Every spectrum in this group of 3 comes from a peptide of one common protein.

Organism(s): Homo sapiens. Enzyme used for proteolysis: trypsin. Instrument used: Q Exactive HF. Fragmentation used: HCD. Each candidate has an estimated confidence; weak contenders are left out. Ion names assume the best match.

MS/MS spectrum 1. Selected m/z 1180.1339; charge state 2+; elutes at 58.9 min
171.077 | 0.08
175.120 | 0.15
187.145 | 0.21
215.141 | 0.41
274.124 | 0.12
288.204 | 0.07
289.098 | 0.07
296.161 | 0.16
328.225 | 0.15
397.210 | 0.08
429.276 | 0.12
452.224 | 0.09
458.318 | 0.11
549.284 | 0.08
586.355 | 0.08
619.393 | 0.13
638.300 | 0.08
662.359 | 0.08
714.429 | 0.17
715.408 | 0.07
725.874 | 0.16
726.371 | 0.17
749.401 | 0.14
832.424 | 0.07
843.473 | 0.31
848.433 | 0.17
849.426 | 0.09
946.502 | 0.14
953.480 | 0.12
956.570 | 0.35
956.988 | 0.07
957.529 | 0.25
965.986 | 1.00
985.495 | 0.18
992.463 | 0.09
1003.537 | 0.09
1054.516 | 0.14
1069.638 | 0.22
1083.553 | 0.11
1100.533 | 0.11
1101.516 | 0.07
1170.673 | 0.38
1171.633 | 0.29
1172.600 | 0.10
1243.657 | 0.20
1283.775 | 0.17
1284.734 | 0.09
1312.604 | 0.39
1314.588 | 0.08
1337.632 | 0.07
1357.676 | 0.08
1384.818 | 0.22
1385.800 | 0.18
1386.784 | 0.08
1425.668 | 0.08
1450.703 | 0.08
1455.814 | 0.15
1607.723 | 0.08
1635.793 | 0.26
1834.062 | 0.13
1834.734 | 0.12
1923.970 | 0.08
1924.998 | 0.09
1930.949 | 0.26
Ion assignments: 965.986 is y17 2+, 215.141 is b2, 1312.604 is y11, 1635.793 is y14, 1930.949 is y17, 187.145 is a2, 985.495 is y8, 848.433 is y7, 296.161 is int. TPP, 328.225 is b3, 429.276 is b4, 1100.533 is y9, 452.224 is y4, 638.300 is y5, 397.210 is int. TPPT, 1425.668 is y12, 956.988 is y17-H2O 2+
What it could be:
- TIITPPTPIIPDDHPLWMSSK (confidence 99%)

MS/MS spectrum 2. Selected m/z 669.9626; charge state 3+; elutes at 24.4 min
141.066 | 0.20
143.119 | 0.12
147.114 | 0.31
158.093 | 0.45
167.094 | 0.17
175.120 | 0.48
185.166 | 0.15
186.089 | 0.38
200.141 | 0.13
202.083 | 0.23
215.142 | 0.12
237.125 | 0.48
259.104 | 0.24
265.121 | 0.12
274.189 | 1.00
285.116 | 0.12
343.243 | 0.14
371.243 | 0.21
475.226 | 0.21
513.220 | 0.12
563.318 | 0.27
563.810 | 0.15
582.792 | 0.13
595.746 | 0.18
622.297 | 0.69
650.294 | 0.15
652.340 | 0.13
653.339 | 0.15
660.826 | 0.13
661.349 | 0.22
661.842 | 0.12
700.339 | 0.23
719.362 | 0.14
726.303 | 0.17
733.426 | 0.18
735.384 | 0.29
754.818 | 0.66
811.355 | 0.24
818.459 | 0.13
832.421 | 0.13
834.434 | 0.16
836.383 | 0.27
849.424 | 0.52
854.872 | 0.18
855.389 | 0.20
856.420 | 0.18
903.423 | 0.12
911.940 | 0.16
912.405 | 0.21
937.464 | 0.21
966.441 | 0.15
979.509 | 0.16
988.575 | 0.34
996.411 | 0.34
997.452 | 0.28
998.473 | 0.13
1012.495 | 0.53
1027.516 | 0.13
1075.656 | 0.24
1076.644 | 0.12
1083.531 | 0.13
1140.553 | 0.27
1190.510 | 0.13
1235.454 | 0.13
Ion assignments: 274.189 is y2, 754.818 is y12 2+, 175.120 is y1, 158.093 is a2, 186.089 is b2, 996.411 is y7, 836.383 is y6, 811.355 is y13 2+, 854.872 is y14 2+, 595.746 is y8 2+, 726.303 is y11 2+, 650.294 is y5
What it could be:
- NANSLGGGFH(+57.02)C(+57.02)WTC(+57.02)DVR (confidence 90%)

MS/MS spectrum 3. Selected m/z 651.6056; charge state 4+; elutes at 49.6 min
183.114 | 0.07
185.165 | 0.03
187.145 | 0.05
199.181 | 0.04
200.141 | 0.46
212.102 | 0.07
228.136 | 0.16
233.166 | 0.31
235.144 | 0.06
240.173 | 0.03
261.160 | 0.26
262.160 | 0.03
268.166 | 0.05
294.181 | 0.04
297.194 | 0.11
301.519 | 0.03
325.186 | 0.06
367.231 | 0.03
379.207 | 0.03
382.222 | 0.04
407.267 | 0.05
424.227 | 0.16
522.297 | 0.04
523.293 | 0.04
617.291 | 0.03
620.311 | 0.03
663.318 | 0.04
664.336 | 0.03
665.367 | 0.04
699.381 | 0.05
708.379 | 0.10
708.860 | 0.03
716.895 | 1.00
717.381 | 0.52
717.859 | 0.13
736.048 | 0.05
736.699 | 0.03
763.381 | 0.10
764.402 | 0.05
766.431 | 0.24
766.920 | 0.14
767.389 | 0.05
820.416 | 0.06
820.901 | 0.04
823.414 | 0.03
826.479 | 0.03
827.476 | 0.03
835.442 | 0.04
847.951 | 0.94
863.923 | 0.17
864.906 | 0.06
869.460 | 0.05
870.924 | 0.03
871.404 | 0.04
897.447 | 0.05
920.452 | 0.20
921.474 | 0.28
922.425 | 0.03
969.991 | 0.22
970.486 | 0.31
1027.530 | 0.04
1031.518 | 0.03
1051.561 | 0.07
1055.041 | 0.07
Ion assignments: 200.141 is a2, 970.486 is y16 2+ isotope, 969.991 is y16 2+, 920.452 is y15 2+, 863.923 is y14 2+, 228.136 is b2, 763.381 is y12 2+, 1055.041 is y18 2+, 212.102 is int. GPG, 325.186 is int. IGPG, 820.416 is y13 2+, 268.166 is int. IGP, 736.048 is y19 3+, 407.267 is y3, 294.181 is y2, 522.297 is y4, 382.222 is y6 2+, 379.207 is int. HQI
What it could be:
- NIIGPGIVLSNPDRPC(+57.02)HQIDLFK (confidence 99%)

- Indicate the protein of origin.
  Glycine amidinotransferase, mitochondrial (GATM, P50440).

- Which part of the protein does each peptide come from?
  NIIGPGIVLSNPDRPCHQIDLFK (309-331), TIITPPTPIIPDDHPLWMSSK (336-356), NANSLGGGFHCWTCDVR (397-413).

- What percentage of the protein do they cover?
  Coverage = 61/423 residues = 14%.